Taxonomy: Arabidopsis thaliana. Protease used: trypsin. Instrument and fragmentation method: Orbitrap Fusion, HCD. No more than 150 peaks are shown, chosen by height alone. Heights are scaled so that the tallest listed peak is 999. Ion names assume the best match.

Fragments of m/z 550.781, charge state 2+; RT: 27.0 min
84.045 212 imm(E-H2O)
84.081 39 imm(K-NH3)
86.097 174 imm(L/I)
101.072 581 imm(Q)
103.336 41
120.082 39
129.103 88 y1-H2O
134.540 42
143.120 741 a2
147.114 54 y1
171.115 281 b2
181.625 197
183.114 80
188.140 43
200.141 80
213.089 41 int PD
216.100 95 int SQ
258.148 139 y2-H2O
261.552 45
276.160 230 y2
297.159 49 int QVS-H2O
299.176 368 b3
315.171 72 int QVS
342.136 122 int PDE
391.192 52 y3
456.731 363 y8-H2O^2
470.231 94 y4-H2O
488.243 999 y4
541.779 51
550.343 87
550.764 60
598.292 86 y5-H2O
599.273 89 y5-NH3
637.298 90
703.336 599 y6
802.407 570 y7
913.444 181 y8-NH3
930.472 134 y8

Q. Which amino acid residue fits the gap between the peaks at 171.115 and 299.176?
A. Delta = 128.061; match: glutamine (Q) (residue mass 128.059).

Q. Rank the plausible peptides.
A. GLQVSQPDEK
Reliability: 99%
Also possible: n/a

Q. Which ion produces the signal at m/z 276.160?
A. That peak, m/z 276.160, is y2: the last 2 residues (EK), charge 1+.

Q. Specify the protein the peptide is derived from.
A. Calmodulin-binding transcription activator 5 (CAMTA5, O23463), residues 845 to 854; number of other genes with the same peptide: 2.

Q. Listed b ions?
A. b2 and b3.

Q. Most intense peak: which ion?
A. The peak at m/z 488.243 is the ion y4, which here means the last 4 residues (PDEK), charge 1+.